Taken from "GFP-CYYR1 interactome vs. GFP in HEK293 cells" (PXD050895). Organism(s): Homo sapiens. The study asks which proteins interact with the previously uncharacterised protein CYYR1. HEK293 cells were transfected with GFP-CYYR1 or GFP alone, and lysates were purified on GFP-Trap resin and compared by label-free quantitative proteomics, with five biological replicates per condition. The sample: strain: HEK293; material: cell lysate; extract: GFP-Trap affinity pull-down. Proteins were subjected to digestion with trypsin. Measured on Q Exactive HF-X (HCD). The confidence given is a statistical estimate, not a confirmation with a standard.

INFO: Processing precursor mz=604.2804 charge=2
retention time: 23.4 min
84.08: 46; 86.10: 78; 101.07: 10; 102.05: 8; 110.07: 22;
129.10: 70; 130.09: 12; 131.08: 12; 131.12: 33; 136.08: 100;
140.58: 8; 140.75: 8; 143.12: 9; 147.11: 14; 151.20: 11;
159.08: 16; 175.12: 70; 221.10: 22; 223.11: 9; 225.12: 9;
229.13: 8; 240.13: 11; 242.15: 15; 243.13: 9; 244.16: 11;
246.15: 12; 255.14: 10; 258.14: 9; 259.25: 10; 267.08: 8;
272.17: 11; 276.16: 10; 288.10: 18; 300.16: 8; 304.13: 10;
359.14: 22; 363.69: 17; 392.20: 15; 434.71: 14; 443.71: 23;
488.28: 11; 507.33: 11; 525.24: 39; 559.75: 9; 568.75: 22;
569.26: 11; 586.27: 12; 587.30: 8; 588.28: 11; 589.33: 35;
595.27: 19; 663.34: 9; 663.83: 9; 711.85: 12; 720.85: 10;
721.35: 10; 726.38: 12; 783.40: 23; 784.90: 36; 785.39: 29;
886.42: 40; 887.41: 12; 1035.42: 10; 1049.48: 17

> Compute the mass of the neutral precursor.
1206.546 Da, the result of (m/z minus 1.00728) times 2.

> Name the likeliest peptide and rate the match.
- ASYCGHTEIAR, 0.99

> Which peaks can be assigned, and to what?
86.10 = immonium L/I; 102.05 = immonium E; 110.07 = immonium H; 131.08 = a2; 136.08 = immonium Y; 159.08 = b2; 175.12 = y1; 225.12 = internal EI-H2O; 229.13 = y2-NH3; 243.13 = internal EI; 246.15 = y2; 267.08 = internal YC; 304.13 = b3-H2O; 363.69 = y6²⁺; 392.20 = y7²⁺; 434.71 = y8-H2O²⁺; 443.71 = y8²⁺; 488.28 = y4; 525.24 = y9²⁺; 559.75 = y10-H2O²⁺; 568.75 = y10²⁺; 589.33 = y5; 595.27 = precursor-H2O²⁺; 726.38 = y6; 783.40 = y7; 886.42 = y8; 1049.48 = y9

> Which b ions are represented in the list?
b2.